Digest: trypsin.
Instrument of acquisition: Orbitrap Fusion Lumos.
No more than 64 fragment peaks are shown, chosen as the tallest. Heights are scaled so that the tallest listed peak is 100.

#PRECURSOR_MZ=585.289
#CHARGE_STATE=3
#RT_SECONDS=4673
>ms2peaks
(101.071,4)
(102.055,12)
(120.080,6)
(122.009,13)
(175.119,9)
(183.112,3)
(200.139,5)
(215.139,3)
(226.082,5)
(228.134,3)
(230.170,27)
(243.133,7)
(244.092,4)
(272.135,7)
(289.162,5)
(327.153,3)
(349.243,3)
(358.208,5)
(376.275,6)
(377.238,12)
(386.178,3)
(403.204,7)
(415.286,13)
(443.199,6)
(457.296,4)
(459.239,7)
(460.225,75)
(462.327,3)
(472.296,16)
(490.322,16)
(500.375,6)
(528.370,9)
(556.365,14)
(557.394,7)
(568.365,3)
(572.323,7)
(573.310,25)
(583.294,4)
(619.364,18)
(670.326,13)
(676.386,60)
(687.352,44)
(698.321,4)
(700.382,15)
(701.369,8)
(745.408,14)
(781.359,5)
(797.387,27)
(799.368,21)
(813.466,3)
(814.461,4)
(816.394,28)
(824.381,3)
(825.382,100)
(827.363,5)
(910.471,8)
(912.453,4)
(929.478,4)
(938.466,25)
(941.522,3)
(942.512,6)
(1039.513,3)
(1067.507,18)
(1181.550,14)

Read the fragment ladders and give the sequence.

The precursor's neutral mass is 1752.845 Da, given m/z 585.289 and charge 3+.

y series read C-terminus first; origin at water plus a proton (19.018):
y1 175.119: +156.101 = R
y2 289.162: +114.043 = N
y3 403.204: +114.042 = N
y4 460.225: +57.021 = G
y5 573.310: +113.085 = L/I
y6 687.352: +114.042 = N
y7 816.394: +129.042 = E
y8 929.478: +113.084 = L/I
MH+ - last y ion: 824.37 = unidentified residues

From a start of one proton (1.007), the b ions read from the N-terminal end:
b1 377.238: +376.231 = F with the terminal +229.16
b2 490.322: +113.084 = L/I
b3 619.364: +129.042 = E
b4 676.386: +57.022 = G
b5 825.382: +148.996 = C(+45.99)
b6 938.466: +113.084 = L/I
b7 1067.507: +129.041 = E
b8 1181.550: +114.043 = N

It matches (tmt)-FIEGC(mmts)LENLGNNR, which is 1752.849 Da by calculation. The masses do not tell L from I, so that choice is not read from the ladders.

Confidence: high
Fragment ions: b5 (825.382); y4 (460.225); b4 (676.386); y6 (687.352); y7 (816.394); whole tag (230.170); a5 (797.387); b6 (938.466); y5 (573.310); y7-NH3 (799.368); b3 (619.364); b7 (1067.507); b2 (490.322); b8 (1181.550); y6-NH3 (670.326); Imm-E (102.055); b1 (377.238); y1 (175.119); a6 (910.471); y3 (403.204); y2-NH3 (272.135); internal-IE (243.133); Imm-F (120.080); y4-NH3 (443.199); internal-EN-H2O (226.082); internal-NL-CO (200.139); y2 (289.162); y8 (929.478); internal-EN (244.092); y8-NH3 (912.453); internal-NL (228.134); a7 (1039.513); internal-IE-CO (215.139); a1 (349.243); y3-NH3 (386.178); a2 (462.327)